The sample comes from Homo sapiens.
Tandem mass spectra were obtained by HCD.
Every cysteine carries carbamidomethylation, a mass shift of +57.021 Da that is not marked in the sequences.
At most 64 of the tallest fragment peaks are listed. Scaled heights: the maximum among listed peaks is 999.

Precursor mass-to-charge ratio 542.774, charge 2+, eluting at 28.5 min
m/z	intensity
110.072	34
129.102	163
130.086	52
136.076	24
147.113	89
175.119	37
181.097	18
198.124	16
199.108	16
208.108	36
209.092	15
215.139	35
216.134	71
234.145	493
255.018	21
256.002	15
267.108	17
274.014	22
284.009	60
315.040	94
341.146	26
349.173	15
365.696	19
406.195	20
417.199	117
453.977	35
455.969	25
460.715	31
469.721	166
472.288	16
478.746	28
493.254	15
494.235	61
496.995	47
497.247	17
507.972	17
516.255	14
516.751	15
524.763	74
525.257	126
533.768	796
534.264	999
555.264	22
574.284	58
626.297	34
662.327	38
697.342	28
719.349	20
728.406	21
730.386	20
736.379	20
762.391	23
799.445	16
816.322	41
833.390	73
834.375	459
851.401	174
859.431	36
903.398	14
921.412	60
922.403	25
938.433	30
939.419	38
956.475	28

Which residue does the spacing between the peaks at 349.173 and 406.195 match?
The difference is 57.022, which corresponds to glycine (G), residue mass 57.021.

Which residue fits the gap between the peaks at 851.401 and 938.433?
Observed 87.032, residue mass 87.032, matched to serine (S).

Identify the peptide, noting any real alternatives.
QPERPAGDSK
Probability: 99%

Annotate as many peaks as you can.
y1-H2O = 129.102, y1-NH3 = 130.086, y1 = 147.113, a2 = 198.124, b2-H2O = 208.108, b2-NH3 = 209.092, y2-H2O = 216.134, y2 = 234.145, int. PAGD = 341.146, y3 = 349.173, y7^2+ = 365.696, y4 = 406.195, b8-H2O^2+ = 417.199, b9-H2O^2+ = 460.715, b9^2+ = 469.721, y9^2+ = 478.746, b4-H2O = 493.254, b4-NH3 = 494.235, prec-H2O^2+ = 533.768, prec-NH3^2+ = 534.264, y6 = 574.284, b6-NH3 = 662.327, b7-NH3 = 719.349, y7 = 730.386, b7 = 736.379, b8-H2O = 833.390, b8-NH3 = 834.375, b8 = 851.401, y8 = 859.431, b9-NH3 = 921.412, b9 = 938.433, y9 = 956.475

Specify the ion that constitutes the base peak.
Identity of m/z 534.264: prec-NH3^2+ - the whole peptide after loss of ammonia.

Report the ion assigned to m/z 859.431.
The peak at m/z 859.431 comes from y8, that is, the last 8 residues (ERPAGDSK), charge 1+.

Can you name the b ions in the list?
b7, b8 and b9.

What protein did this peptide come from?
Ceramide kinase-like protein (CERKL, Q49MI3), residues 74 to 83.